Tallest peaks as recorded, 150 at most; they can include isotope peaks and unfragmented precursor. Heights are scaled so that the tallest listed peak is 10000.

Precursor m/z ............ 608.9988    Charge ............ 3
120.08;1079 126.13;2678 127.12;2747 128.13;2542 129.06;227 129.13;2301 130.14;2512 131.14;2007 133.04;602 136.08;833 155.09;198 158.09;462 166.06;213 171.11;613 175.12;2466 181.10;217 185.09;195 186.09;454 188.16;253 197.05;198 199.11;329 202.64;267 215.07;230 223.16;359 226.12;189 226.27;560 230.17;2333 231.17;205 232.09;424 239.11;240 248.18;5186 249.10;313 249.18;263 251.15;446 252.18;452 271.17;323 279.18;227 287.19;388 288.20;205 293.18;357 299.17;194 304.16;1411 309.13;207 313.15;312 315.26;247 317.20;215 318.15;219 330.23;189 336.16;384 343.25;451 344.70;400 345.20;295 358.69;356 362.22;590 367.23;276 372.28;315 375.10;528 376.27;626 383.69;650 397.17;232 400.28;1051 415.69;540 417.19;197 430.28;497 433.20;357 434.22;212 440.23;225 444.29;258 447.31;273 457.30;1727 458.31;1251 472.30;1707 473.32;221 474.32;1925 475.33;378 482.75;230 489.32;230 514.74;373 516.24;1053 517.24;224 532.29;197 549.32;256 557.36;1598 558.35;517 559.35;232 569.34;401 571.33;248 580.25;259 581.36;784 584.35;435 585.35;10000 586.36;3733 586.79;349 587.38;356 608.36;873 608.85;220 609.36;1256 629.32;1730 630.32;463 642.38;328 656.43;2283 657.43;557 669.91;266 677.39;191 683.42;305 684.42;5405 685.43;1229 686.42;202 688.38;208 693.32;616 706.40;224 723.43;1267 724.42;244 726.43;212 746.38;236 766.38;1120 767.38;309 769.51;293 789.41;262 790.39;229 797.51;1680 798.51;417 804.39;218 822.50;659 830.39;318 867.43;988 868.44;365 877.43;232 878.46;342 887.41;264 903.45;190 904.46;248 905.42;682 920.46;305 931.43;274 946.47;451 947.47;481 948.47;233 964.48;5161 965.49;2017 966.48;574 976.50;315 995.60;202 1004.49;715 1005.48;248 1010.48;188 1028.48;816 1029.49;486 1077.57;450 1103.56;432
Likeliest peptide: (tmt)-GIGQVLPTHLM(ox)EER [almost certain]
Modified residues: a TMT 6/10/11-plex tag on the N-terminus and oxidation on M11; Calculated mass: 1823.9767 Da; Explained intensity: 62%; Bonds covered: 13 of 13; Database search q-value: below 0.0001; Protein: Focal adhesion kinase 1 (PTK2, Q05397); Protein positions: 798-811; Measured neutral mass: 1823.975 Da; Order not shown by the fragments: none
Assignments: 126.13 reporter ion, 127.12 reporter ion, 128.13 reporter ion, 129.13 reporter ion, 130.14 reporter ion, 131.14 reporter ion, 158.09 y1-NH3, 175.12 y1, 230.17 whole tag, 231.17 whole tag iso1, 287.19 b1, 299.17 int IGQ, 304.16 y2, 372.28 a2, 383.69 y6-CH4SO++, 400.28 b2, 415.69 y6++, 433.20 y3, 457.30 b3, 482.75 y8-CH4SO++, 514.74 y8++, 516.24 y4-CH4SO, 517.24 y4-CH4SO iso1, 557.36 a4, 580.25 y4, 585.35 b4, 586.36 b4 iso1, 629.32 y5-CH4SO, 656.43 a5, 657.43 a5 iso1, 684.42 b5, 685.43 b5 iso1, 686.42 b5 iso2, 688.38 b11-NH3++, 693.32 y5, 766.38 y6-CH4SO, 767.38 y6-CH4SO iso1, 769.51 a6, 797.51 b6, 798.51 b6 iso1, 830.39 y6, 867.43 y7-CH4SO, 868.44 y7-CH4SO iso1, 931.43 y7, 964.48 y8-CH4SO, 965.49 y8-CH4SO iso1, 966.48 y8-CH4SO iso2, 995.60 b8, 1010.48 y8-H2O, 1028.48 y8, 1029.49 y8 iso1, 1077.57 y9-CH4SO

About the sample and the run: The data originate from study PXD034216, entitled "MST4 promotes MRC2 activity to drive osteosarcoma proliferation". The sample was taken from Homo sapiens. The enzyme used for digestion was trypsin. Acquired on Orbitrap Fusion with HCD.